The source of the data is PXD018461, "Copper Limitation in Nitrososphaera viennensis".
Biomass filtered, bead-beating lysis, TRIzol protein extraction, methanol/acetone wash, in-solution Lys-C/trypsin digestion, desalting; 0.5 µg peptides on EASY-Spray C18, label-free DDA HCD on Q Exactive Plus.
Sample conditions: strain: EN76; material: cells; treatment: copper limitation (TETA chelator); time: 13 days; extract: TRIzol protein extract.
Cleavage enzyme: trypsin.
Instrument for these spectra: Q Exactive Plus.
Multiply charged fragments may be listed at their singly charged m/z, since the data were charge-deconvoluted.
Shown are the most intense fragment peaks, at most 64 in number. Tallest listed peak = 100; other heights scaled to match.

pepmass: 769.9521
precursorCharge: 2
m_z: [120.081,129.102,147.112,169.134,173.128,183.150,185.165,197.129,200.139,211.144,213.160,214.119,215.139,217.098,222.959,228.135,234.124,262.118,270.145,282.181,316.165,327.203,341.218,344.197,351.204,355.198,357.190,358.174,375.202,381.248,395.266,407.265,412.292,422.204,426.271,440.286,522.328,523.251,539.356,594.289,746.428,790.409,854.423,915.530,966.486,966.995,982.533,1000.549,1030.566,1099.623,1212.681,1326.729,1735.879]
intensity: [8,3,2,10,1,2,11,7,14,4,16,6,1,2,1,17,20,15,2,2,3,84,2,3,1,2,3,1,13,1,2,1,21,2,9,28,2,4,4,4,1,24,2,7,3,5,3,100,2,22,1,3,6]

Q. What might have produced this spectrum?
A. IVNIVPLPVATSGMK - confident

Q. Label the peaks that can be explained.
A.
129.102,y1-H2O
147.112,y1
169.134,int(VP-CO)
183.150,int(PL-CO)
185.165,a2
197.129,int(VP)
200.139,int(NI-CO)
211.144,int(PL)
213.160,b2
214.119,int(VN)
228.135,int(NI)
327.203,b3
381.248,int(LPVA)
407.265,int(VPLP)
412.292,a4
422.204,y4
426.271,int(VNIV)
440.286,b4
522.328,b5-NH3
523.251,y5
539.356,b5
594.289,y6
790.409,y8
982.533,y10-H2O
1000.549,y10
1099.623,y11
1212.681,y12
1326.729,y13